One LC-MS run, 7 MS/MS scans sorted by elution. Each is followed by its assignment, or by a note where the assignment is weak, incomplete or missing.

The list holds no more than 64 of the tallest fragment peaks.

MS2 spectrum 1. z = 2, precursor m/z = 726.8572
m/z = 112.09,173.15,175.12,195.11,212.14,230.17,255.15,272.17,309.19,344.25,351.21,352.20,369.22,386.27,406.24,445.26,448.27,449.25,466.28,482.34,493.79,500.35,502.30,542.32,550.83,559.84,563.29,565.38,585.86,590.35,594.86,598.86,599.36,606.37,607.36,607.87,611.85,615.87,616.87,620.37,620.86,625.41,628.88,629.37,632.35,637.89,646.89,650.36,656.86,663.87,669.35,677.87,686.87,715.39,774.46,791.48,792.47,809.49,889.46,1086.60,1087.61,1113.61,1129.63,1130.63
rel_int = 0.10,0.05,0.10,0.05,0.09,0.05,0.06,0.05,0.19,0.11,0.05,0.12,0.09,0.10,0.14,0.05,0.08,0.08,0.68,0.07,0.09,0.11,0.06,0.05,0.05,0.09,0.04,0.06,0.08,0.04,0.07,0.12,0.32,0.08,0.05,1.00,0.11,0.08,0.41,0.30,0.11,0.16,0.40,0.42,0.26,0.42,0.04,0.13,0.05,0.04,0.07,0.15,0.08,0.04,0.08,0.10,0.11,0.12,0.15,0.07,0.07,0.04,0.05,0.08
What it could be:
* [TMT6plex]-RRT[Phospho]PS[Phospho]PPPR: firm
Peak labels: R-NH3 immonium (112.09), y1 (175.12), intact tag (230.17), y2-NH3 (255.15), y2 (272.17), y3-H2O (351.21), y3-NH3 (352.20), y3 (369.22), b1 (386.27), y4-H2O (448.27), y4-NH3 (449.25), y4 (466.28), b3-H3PO4 (625.41), y6-H3PO4 (632.35), precursor-H3PO4^2 (677.87), b5-H3PO4 (889.46)

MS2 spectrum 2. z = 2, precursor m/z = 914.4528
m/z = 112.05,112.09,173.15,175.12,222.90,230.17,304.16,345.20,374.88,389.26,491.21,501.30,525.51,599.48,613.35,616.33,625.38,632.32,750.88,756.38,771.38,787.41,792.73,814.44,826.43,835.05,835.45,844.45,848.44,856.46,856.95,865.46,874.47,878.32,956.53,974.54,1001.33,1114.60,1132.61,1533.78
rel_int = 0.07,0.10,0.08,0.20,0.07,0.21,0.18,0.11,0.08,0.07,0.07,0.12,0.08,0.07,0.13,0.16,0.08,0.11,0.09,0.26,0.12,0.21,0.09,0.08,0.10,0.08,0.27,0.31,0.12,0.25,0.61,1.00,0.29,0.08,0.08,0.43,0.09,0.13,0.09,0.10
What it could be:
* [TMT6plex]-DRDAS[Phospho]PSK[TMT6plex]EER: firm
Peak labels: R-NH3 immonium (112.09), y1 (175.12), intact tag (230.17), y2 (304.16), b1 (345.20), b2 (501.30), b3 (616.33), b5-H3PO4 (756.38), precursor-H3PO4^2 (865.46), y6-H2O (956.53), y6 (974.54), y8-H3PO4 (1114.60)

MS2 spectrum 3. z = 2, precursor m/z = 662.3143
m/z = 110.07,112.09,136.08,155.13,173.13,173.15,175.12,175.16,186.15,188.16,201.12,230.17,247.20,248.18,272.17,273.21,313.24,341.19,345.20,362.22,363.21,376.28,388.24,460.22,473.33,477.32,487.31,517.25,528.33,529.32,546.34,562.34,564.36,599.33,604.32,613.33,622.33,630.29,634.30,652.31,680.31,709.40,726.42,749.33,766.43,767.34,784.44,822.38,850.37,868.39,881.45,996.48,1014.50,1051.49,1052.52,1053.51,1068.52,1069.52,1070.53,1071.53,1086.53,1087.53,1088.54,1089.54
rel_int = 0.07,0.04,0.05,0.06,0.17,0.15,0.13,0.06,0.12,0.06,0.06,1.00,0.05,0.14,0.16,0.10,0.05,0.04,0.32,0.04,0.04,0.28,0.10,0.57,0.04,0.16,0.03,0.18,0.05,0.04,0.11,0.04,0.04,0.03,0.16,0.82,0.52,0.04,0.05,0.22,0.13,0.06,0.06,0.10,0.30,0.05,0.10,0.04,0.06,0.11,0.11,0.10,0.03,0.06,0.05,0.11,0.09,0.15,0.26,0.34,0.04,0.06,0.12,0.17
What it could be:
* [TMT6plex]-DDGYS[Phospho]TK[TMT6plex]: good
* [TMT6plex]-DDGYST[Phospho]K[TMT6plex]: speculative
Peak labels, assuming the first: Y immonium (136.08), intact tag (230.17), b1 (345.20), y1 (376.28), b2 (460.22), y2 (477.32), b3 (517.25), y3-H3PO4 (546.34), precursor-H3PO4^2 (613.33), a4 (652.31), b4 (680.31), y4-H3PO4 (709.40), b5-H3PO4 (749.33), y5-H3PO4 (766.43), b6-H3PO4 (850.37), y6-H3PO4 (881.45)

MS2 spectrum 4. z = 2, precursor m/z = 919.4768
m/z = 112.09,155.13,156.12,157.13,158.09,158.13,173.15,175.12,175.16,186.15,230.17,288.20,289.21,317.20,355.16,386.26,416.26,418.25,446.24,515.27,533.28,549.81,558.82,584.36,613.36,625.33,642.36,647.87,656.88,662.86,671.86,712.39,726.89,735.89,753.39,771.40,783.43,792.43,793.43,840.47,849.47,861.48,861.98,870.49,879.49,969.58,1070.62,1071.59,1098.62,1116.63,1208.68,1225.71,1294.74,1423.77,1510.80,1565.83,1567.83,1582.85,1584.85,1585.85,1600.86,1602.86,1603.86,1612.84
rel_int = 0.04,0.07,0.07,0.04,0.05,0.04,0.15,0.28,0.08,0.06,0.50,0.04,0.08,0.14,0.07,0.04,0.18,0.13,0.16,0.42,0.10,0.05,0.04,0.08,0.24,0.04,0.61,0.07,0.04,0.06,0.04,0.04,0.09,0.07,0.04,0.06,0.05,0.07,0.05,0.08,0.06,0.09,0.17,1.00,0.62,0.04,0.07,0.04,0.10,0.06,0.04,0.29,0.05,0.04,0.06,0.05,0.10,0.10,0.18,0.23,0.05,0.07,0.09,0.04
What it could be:
* [TMT6plex]-SES[Phospho]PK[TMT6plex]EPEQLR: firm
Peak labels: R-NH3 immonium (112.09), y1-NH3 (158.09), y1 (175.12), intact tag (230.17), y2 (288.20), a1 (289.21), b1 (317.20), internal PEQ (355.16), y3 (416.26), a2 (418.25), b2 (446.24), b3-H3PO4 (515.27), b6-H3PO4^2 (549.81), internal PK[TMT6plex]E (584.36), y8^2 (613.36), y5-NH3 (625.33), y5 (642.36), y9-H3PO4^2 (647.87), b8-H3PO4^2 (662.86), y10-H3PO4^2 (712.39), b9-H3PO4^2 (726.89), y6-H2O (753.39), y6 (771.40), b10-H3PO4^2 (783.43), precursor-H3PO4^2 (870.49), b5-H3PO4 (969.58), b6-H3PO4 (1098.62), y8-NH3 (1208.68), y8 (1225.71), y9-H3PO4 (1294.74), y10-H3PO4 (1423.77)

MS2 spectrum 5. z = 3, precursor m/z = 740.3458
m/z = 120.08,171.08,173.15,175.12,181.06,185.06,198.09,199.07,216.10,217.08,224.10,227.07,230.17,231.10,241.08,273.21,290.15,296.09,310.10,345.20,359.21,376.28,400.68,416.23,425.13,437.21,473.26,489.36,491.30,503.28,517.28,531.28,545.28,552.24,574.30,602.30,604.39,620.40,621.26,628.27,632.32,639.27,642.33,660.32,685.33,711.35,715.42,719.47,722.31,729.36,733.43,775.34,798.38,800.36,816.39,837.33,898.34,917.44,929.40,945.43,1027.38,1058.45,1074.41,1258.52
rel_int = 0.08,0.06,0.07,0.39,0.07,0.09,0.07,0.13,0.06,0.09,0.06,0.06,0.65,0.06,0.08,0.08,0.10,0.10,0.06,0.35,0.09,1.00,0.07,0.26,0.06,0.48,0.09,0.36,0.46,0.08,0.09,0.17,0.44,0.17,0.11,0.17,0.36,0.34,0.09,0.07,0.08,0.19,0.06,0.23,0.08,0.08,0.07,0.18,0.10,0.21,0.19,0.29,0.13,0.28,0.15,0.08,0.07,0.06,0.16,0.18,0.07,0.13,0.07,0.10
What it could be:
* [TMT6plex]-ENET[Phospho]DEENTEVMIK[TMT6plex]: firm
Peak labels: intact tag (230.17), b1 (359.21), y1 (376.28), b2 (473.26), y2 (489.36), a3 (574.30), b3 (602.30), y3 (620.40), b4-H3PO4 (685.33), y4 (719.47), b5-H3PO4 (800.36), b5 (898.34), b6-H3PO4 (929.40), b6 (1027.38), b7-H3PO4 (1058.45)

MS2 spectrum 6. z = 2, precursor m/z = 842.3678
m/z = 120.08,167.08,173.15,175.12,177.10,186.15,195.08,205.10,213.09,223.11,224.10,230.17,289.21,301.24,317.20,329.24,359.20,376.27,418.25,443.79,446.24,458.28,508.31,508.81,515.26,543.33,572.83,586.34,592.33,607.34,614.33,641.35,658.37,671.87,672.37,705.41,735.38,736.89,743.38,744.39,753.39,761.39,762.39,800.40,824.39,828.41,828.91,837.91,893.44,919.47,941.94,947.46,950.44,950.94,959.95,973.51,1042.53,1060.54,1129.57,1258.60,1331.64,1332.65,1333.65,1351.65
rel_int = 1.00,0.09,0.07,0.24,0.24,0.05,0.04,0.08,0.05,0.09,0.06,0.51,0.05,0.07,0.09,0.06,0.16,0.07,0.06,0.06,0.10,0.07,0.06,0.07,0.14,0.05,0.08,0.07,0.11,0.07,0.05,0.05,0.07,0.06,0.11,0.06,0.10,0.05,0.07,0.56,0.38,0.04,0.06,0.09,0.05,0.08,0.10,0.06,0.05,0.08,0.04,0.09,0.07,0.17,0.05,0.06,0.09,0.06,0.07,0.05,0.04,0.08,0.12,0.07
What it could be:
* [TMT6plex]-SES[Phospho]VEGFLS[Phospho]PSR: good
Peak labels: F immonium (120.08), y1 (175.12), intact tag (230.17), a1 (289.21), b1 (317.20), y3 (359.20), a2 (418.25), b2 (446.24), b3-H3PO4 (515.26), b4-H3PO4 (614.33), b5-H3PO4 (743.38), b6-H3PO4 (800.40), b7-H3PO4 (947.46), y9-H3PO4 (973.51), b8-H3PO4 (1060.54)

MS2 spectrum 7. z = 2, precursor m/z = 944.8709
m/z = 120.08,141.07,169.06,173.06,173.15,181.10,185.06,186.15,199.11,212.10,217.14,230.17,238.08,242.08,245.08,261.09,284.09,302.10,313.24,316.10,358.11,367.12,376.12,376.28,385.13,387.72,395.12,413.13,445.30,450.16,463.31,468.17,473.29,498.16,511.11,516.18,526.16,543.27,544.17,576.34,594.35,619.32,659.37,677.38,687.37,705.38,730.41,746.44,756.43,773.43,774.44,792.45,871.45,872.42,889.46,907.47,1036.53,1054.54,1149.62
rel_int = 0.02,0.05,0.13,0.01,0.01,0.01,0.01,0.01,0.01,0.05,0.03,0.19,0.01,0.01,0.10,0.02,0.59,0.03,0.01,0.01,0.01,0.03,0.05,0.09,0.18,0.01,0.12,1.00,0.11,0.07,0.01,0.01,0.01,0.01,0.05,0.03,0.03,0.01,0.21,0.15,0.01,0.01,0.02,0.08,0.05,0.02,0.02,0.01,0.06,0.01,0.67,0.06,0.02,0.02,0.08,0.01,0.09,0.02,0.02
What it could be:
* [Acetyl]-S[Phospho]GDEMIFDPTMS[Phospho]K[TMT6plex]: fair
* [Acetyl]-S[Phospho]GDEMIFDPT[Phospho]MSK[TMT6plex]: speculative
Peak labels, assuming the first: F immonium (120.08), b2-H3PO4 (169.06), internal GD (173.06), internal PT-H2O (181.10), internal PT (199.11), intact tag (230.17), internal DE (245.08), internal EM (261.09), b3-H3PO4 (284.09), internal GDE (302.10), internal DEM-H2O (358.11), internal DEM (376.12), y1 (376.28), b4-H3PO4 (413.13), y2-H3PO4 (445.30), b4 (511.11), y2 (543.27), b5-H3PO4 (544.17), y3-H3PO4 (576.34), y4-H3PO4 (677.38), y5-H3PO4 (774.44), y5 (872.42), y6-H3PO4 (889.46), y7-H3PO4 (1036.53), y8-H3PO4 (1149.62)

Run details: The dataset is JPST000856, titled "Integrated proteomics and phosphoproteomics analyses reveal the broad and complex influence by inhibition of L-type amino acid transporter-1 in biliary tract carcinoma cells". Sample source (organism): Homo sapiens. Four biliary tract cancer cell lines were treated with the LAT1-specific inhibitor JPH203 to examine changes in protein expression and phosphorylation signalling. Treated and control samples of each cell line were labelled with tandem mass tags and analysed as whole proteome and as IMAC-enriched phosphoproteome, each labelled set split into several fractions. Sample details: strain: KKU-055; material: biliary tract cancer cells; extract: IMAC phosphopeptide enrichment. The digestion used trypsin. The experiment used Q Exactive as its mass spectrometer.